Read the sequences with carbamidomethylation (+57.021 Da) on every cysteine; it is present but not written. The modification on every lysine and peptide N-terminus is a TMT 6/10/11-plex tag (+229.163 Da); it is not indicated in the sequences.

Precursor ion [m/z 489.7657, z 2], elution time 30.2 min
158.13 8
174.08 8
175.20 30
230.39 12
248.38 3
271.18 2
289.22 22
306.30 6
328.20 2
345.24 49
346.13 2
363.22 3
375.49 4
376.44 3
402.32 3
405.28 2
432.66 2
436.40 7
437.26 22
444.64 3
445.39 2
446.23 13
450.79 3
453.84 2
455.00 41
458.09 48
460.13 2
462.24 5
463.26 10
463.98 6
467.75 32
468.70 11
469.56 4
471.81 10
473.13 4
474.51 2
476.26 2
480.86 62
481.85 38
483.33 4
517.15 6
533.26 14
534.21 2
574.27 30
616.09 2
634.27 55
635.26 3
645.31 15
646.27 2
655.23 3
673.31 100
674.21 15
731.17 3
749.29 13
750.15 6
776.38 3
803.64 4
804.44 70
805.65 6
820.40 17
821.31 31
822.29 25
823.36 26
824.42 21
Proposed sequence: DTAGVMR, very strong, 99%
PTMs: only the fixed ones | Chemical formula: C37[13C]4H72N11[15N]O13S | Mass error: +0.1 ppm | Explained intensity: 48% | Bond coverage: 6 of 6 | Protein: Protein phosphatase 1 regulatory subunit 12A (Ppp1r12a, Q9DBR7) | Taxon: Mus musculus | Order not shown by the fragments: none
Identified fragments: 158.13 is y1-NH3+, 175.20 is y1+, 345.24 is b1+, 405.28 is y3+, 446.23 is b2+, 462.24 is y4+, 480.86 is precursor-H2O++, 533.26 is y5+, 534.21 is y5+ isotope, 574.27 is b4+, 634.27 is y6+, 635.26 is y6+ isotope, 673.31 is b5+, 674.21 is b5+ isotope, 776.38 is a6+, 804.44 is b6+

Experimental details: The sample analysed here came from Mus musculus. The peptides come from proteins digested with trypsin. The method of fragmentation was CID. The fragment scans are low resolution (about ±0.5 m/z).